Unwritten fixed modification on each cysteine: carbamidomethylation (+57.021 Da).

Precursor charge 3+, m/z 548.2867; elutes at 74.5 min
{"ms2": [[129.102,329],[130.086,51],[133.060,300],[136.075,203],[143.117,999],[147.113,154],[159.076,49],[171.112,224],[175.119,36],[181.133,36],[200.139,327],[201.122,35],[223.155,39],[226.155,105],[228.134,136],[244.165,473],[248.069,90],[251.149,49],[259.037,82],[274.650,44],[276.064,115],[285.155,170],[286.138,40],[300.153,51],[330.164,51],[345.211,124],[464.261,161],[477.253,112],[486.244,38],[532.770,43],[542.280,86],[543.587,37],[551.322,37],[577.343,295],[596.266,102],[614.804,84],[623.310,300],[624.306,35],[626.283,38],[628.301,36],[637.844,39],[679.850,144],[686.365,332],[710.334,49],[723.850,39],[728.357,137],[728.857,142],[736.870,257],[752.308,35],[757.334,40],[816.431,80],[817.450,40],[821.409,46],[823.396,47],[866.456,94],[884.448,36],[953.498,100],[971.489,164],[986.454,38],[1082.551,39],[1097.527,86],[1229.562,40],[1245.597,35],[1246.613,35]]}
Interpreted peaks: a2 (143.12), y2 (244.17), y1-H2O (129.10), internal LN-CO (200.14), y10^2 (623.31), y12^2 (736.87), b2 (171.11), Y immonium (136.08), b3 (285.16), y1 (147.11), y11^2 (679.85), y12-NH3^2 M+1 (728.86), y12-NH3^2 (728.36), internal LN (228.13), y3 (345.21), y8^2 (477.25), y2-H2O (226.16), y8 (953.50), parent-H2O^3 (542.28), y10-NH3^2 (614.80), y7 (816.43), y1-NH3 (130.09), y9-H2O^2 (532.77), y9 (1082.55), y10 (1245.60)
Interpretation: GLNIYEHDDKLTPK
Confidence in the match: 99%
Modified residues: none | Error: +1.2 ppm | Protein match: Radixin (RDX, P35241) | Protein positions: 224-237 | Taxon: Homo sapiens

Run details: The sample was taken from Homo sapiens. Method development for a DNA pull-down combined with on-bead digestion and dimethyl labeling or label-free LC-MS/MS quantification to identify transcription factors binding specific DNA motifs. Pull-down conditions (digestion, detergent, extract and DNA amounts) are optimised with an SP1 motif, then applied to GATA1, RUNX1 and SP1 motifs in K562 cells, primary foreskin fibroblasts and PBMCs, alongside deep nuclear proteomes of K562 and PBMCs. Recorded for this sample: strain: K562; treatment: none (nuclear proteome); extract: nuclear extract, FASP digest; method: label-free, SAX fractionation; fraction: SAX pH 8. Ions fragmented via HCD.